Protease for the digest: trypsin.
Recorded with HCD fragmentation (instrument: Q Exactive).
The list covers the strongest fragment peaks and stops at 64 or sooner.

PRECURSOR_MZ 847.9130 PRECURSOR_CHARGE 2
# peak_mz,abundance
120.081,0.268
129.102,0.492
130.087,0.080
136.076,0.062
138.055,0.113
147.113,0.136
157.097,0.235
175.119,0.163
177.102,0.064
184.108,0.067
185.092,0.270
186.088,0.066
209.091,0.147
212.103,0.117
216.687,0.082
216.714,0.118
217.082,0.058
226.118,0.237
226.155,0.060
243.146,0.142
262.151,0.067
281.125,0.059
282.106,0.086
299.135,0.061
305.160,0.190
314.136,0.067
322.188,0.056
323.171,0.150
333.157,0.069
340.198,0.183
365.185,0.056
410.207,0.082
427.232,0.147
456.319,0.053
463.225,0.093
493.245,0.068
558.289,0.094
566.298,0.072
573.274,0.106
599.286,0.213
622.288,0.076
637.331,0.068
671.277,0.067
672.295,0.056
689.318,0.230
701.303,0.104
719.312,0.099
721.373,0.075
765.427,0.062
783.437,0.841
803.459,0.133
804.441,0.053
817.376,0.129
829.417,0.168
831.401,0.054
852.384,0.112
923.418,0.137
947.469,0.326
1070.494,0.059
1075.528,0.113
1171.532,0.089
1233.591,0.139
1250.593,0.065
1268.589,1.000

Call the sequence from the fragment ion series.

The 2+ precursor at m/z 847.9130 corresponds to a neutral mass of 1693.811 Da.

For the y series, read from the C-terminus and start from water plus a proton (19.018):
y1 175.119: +156.101 = R
y2 262.151: +87.032 = S
y4 463.225: +201.074 = maybe N + S; order not shown
y6 689.318: +226.093 = maybe E + P; order not shown
y7 852.384: +163.066 = Y
y8 923.418: +71.034 = A
y9 1070.494: +147.076 = F
y10 1171.532: +101.038 = T
y11 1268.589: +97.057 = P
The gap from the last y ion to the whole peptide (MH+) is 426.23, which corresponds to a gap that this step does not resolve

b ions, from the N-terminus, starting at a proton (1.007):
b2 185.092: +184.085 = maybe P + S; order not shown
b3 299.135: +114.043 = N
b4 427.232: +128.097 = K

So far the sequence reads [184.085]NKPTFAY[226.093][201.074]SR, with masses in place of the unread parts.

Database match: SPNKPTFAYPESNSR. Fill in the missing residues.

184.085: SP, 184.085 by calculation
226.093: PE, 226.095 by calculation
201.074: SN, 201.075 by calculation
The whole peptide comes to 1693.806 Da, against 1693.811 measured.

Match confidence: high
Peak identities:
175.119,y1 +R
262.151,y2 +S
463.225,y4 +SN
689.318,y6 +PE
852.384,y7 +Y
923.418,y8 +A
1070.494,y9 +F
1171.532,y10 +T
1268.589,y11 +P
185.092,b2 +SP
299.135,b3 +N
427.232,b4 +K
672.295,y6-NH3
1250.593,y11-H2O
281.125,b3-H2O
282.106,b3-NH3
410.207,b4-NH3
157.097,a2
314.136,int PES
340.198,int PNK
120.081,imm F
136.076,imm Y